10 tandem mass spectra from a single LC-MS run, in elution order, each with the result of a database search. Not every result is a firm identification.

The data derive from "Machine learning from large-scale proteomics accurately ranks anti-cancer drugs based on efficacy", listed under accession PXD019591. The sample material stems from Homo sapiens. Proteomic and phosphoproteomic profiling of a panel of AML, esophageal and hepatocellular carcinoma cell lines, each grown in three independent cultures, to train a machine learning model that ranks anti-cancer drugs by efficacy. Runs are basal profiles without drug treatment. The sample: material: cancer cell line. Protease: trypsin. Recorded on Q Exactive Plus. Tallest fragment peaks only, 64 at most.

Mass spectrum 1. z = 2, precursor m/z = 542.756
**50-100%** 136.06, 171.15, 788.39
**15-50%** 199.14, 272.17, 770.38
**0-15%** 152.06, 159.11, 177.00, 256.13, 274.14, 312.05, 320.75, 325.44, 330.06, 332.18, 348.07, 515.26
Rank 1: VVSSVSSS(+79.97)PR [about even]; or VVSSVS(+79.97)SSPR [less likely]; or VVSSVSS(+79.97)SPR [less likely]; or VVSS(+79.97)VSSSPR [less likely]
Same sequence; the site is what is uncertain.
Peaks accounted for, taking the likeliest candidate: 272.17 is y2, 199.14 is b2, 515.26 is y5-H3PO4, 788.39 is y8-H3PO4, 171.15 is a2, 256.13 is VSS-H2O internal, 274.14 is VSS internal

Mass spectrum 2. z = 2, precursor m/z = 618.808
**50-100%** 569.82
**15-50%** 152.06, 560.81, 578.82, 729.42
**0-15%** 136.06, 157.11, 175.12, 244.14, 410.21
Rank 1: RSPS(+79.97)PLGTSVR [highly likely]
Peaks accounted for: 175.12 is y1, 729.42 is y7, 244.14 is b2, 157.11 is y1-H2O, 410.21 is b4-H3PO4, 569.82 is p-H3PO4++

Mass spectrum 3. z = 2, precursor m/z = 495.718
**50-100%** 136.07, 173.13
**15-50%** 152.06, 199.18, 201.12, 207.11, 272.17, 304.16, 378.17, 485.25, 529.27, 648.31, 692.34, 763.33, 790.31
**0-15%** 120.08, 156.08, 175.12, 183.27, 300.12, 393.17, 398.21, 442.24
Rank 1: SLYSTS(+79.97)PR [more likely than not]; or SLYST(+79.97)SPR [less likely]
Same sequence; the site is what is uncertain.
Peaks accounted for, taking the likeliest candidate: 175.12 is y1, 272.17 is y2, 790.31 is y6, 201.12 is b2, 442.24 is y4-H3PO4, 529.27 is y5-H3PO4, 692.34 is y6-H3PO4, 173.13 is a2

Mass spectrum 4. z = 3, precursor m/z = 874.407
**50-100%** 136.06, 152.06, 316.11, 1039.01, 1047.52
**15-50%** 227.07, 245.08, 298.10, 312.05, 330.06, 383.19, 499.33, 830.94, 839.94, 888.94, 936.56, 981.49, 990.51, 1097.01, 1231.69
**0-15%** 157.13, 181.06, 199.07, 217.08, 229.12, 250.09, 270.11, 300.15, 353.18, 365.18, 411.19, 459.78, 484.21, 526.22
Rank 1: EDALDDSVSSSSVHASPLASS(+79.97)PVRK [more likely than not]; or EDALDDSVSSSSVHASPLAS(+79.97)SPVRK [less likely]
Same sequence; the site is what is uncertain.
Peaks accounted for, taking the likeliest candidate: 499.33 is y4, 888.94 is y17++, 1097.01 is y21++, 245.08 is b2, 316.11 is b3, 936.56 is y9-H3PO4, 1231.69 is y12-H3PO4, 839.94 is y17-H3PO4++, 990.51 is y20-H3PO4++, 227.07 is b2-H2O, 298.10 is b3-H2O, 411.19 is b4-H2O, 526.22 is b5-H2O, 217.08 is a2, 229.12 is LD internal, 300.15 is DAL internal

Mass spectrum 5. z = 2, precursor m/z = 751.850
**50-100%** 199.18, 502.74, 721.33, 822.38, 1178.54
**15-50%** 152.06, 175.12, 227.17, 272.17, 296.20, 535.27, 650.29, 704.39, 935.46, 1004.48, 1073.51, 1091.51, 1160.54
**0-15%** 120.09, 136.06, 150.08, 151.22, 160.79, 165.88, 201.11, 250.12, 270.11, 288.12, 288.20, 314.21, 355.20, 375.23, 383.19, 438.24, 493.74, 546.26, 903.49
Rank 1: LLSSS(+79.97)LTADC(+57.02)SLR [almost certain]
Peaks accounted for: 175.12 is y1, 288.20 is y2, 375.23 is y3, 535.27 is y4, 650.29 is y5, 721.33 is y6, 822.38 is y7, 935.46 is y8, 227.17 is b2, 314.21 is b3, 1004.48 is y9-H3PO4, 502.74 is y9-H3PO4++, 1091.51 is y10-H3PO4, 546.26 is y10-H3PO4++, 1178.54 is y11-H3PO4, 296.20 is b3-H2O, 199.18 is a2, 270.11 is TAD-H2O internal, 288.12 is TAD internal

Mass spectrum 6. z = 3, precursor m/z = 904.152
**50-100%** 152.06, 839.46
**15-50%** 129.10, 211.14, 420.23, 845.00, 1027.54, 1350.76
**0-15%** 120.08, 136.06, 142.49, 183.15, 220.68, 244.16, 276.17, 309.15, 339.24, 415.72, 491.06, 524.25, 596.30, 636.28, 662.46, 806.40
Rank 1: IST(+79.97)PQTNTVPIKPLISTPPVSSQPK [less likely]; or IS(+79.97)TPQTNTVPIKPLISTPPVSSQPK [less likely]; or ISTPQTNT(+79.97)VPIKPLISTPPVSSQPK [less likely]; or ISTPQT(+79.97)NTVPIKPLISTPPVSSQPK [less likely]
Same sequence; the site is what is uncertain.
Peaks accounted for, taking the likeliest candidate: 244.16 is y2, 839.46 is y8, 420.23 is y8++, 1027.54 is y10, 1350.76 is y13, 845.00 is y16++, 129.10 is y1-H2O, 183.15 is PI-CO internal, 211.14 is PI internal, 339.24 is PIK internal, 596.30 is PPVSSQ internal, 662.46 is PIKPLI internal

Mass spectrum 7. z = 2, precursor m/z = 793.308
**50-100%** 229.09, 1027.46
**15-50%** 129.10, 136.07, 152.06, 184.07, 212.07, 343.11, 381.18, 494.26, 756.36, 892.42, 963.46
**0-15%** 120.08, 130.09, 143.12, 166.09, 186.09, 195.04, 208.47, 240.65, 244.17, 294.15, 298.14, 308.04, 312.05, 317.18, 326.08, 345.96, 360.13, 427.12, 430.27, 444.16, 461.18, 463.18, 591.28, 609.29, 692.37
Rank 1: NNMTAS(+79.97)MFDLSM(+15.99)K [almost certain]
Peaks accounted for: 294.15 is y2, 381.18 is y3, 494.26 is y4, 609.29 is y5, 756.36 is y6, 229.09 is b2, 360.13 is b3, 461.18 is b4, 129.10 is y1-H2O, 130.09 is y1-NH3, 317.18 is y3-CH4SO, 430.27 is y4-CH4SO, 591.28 is y5-H2O, 1027.46 is y9-H3PO4, 212.07 is b2-NH3, 343.11 is b3-NH3, 444.16 is b4-NH3, 120.08 is F immonium

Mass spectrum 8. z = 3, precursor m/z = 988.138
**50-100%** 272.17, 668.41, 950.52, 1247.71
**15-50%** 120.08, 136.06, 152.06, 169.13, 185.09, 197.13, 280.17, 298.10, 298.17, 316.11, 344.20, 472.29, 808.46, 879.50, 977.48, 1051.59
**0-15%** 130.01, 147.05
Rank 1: EADLPMTAASHSSAFTPVTAAAS(+79.97)PVSLPR [highly likely]
Peaks accounted for: 272.17 is y2, 472.29 is y4, 668.41 is y6, 977.48 is y9, 316.11 is b3, 808.46 is y8-H3PO4, 879.50 is y9-H3PO4, 1051.59 is y11-H3PO4, 1247.71 is y13-H3PO4, 298.10 is b3-H2O, 169.13 is PV-CO internal, 197.13 is PV internal, 280.17 is TPV-H2O internal, 298.17 is TPV internal, 120.08 is F immonium

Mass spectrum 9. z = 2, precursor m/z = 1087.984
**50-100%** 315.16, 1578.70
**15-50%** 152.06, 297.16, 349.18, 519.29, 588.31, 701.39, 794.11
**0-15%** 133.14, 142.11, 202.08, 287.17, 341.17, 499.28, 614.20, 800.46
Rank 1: NSLLAGGDDDTMSVIS(+79.97)GISSR [highly likely]
Peaks accounted for: 349.18 is y3, 519.29 is y5, 202.08 is b2, 315.16 is b3, 588.31 is y6-H3PO4, 701.39 is y7-H3PO4, 800.46 is y8-H3PO4, 1578.70 is y16-H3PO4, 297.16 is b3-H2O, 287.17 is a3

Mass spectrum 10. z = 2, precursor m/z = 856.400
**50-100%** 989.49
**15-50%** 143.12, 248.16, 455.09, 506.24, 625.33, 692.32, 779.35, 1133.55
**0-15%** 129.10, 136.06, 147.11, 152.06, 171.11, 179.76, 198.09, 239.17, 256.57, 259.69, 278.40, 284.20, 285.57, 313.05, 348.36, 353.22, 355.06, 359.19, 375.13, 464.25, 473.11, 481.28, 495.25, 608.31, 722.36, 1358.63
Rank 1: GLLS(+79.97)QGSPLSWEETK [almost certain]
Peaks accounted for: 147.11 is y1, 248.16 is y2, 506.24 is y4, 692.32 is y5, 779.35 is y6, 989.49 is y8, 495.25 is y8++, 1133.55 is y10, 171.11 is b2, 284.20 is b3, 129.10 is y1-H2O, 359.19 is y3-H2O, 722.36 is y13-H3PO4++, 353.22 is b4-H3PO4, 481.28 is b5-H3PO4, 625.33 is b7-H3PO4, 143.12 is a2